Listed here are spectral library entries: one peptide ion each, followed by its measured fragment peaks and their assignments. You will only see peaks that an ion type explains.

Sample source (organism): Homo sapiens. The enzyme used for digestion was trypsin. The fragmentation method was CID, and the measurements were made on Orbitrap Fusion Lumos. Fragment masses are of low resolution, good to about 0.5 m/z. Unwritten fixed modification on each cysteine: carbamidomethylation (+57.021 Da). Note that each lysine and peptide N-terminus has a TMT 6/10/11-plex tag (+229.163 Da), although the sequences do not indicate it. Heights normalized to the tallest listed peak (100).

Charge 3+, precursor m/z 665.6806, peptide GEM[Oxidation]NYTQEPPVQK
350.72 4 y4^2+
376.30 7 y1
399.34 100 y5^2+
462.30 5 b6-H2O^2+
463.83 4 y6^2+
471.25 4 b6^2+
504.43 13 y2
526.36 3 b7-H2O^2+
527.79 4 y7^2+
591.07 5 b8-H2O^2+
599.88 36 b8^2+
603.45 2 y3
648.38 7 b9^2+
700.54 7 y4
746.46 6 b11^2+
797.57 31 y5
798.55 2 y5 isotope
840.44 6 b5
926.69 3 y6
941.54 8 b6
1069.56 4 b7
1198.62 43 b8
1199.65 4 b8 isotope
ID confidence: 0.99

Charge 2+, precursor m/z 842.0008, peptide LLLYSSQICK
315.29 16 a1
343.23 34 b1
376.34 25 y1
456.40 58 b2
536.37 45 y2
569.47 73 b3
649.50 28 y3
732.55 51 b4
777.52 19 y4
819.61 33 b5
833.30 35 precursor-H2O^2+
864.61 40 y5
906.70 14 b6
951.62 87 y6
1034.78 29 b7
1114.72 100 y7
1147.78 39 b8
1227.77 75 y8
1307.83 16 b9
1340.87 64 y9
ID confidence: 0.99